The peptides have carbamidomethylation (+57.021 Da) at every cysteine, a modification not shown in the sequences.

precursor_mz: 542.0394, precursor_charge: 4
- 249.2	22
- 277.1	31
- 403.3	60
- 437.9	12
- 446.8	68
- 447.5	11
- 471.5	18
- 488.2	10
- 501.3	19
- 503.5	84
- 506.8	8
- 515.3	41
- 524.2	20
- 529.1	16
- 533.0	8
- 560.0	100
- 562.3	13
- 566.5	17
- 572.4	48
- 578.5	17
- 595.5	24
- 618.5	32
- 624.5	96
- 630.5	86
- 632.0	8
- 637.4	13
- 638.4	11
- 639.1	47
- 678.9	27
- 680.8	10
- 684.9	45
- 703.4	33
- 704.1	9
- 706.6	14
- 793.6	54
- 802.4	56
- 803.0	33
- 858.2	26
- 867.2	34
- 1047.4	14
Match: IYGVEPTESAILSGGRPGPHK
Estimated probability: 0.99
Mods: none
Bond coverage: 11 of 20
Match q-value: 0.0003
Observed mass: 2164.128 Da
Residues the ladder does not order: G3-V4, P6-T7, G14-K21
Peak annotations: 560.0: y11^2+; 630.5: y19^3+; 503.5: y10^2+; 446.8: y9^2+; 403.3: y8^2+; 802.4: y16^2+; 639.1: y13^2+; 684.9: y20^3+; 515.3: b10-H2O^2+; 867.2: y17^2+; 703.4: y14^2+; 277.1: b2; 858.2: y17-H2O^2+; 595.5: y12^2+; 249.2: a2; 524.2: b10^2+; 578.5: y17^3+; 1047.4: b10; 562.3: b5; 637.4: b12^2+; 680.8: b13^2+

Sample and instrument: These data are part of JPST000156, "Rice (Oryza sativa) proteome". Species sampled: Oryza sativa. Sample details: material: undifferentiated cultured cells; extract: tryptic digest. Proteins were digested with trypsin. Instrument | LTQ Orbitrap. Fragments were measured at unit resolution, so match them within 0.5 m/z.